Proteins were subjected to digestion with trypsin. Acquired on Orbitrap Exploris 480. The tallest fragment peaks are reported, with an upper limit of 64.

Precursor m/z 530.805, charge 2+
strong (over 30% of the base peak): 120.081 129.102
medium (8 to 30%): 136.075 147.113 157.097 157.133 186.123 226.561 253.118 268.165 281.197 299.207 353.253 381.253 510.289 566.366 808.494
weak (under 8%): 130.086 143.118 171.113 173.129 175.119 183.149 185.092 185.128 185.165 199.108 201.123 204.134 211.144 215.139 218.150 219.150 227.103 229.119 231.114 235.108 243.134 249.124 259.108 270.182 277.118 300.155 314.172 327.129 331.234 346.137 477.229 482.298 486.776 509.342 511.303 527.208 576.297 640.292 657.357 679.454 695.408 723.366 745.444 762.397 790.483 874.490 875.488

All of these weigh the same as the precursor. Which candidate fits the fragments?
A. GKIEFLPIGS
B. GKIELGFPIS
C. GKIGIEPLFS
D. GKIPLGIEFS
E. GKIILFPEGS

Candidate D.

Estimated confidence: high
Peak assignments: {"y2": 253.118, "y7": 762.397, "y8": 875.488, "b2": 186.123, "b3": 299.207, "b5": 509.342, "b6": 566.366, "b7": 679.454, "b8": 808.494, "y2-H2O": 235.108, "b3-H2O": 281.197, "b8-H2O": 790.483, "internal-LG-CO": 143.118, "internal-LG": 171.113, "internal-IP-CO": 183.149, "internal-IP": 211.144, "internal-IE-CO": 215.139, "internal-IE": 243.134, "internal-EF-CO": 249.124, "internal-EF-H2O": 259.108, "internal-PLG": 268.165, "internal-EF": 277.118, "internal-GIE": 300.155, "internal-PLGIE": 510.289, "internal-PLGIEF": 657.357, "imm(F)": 120.081}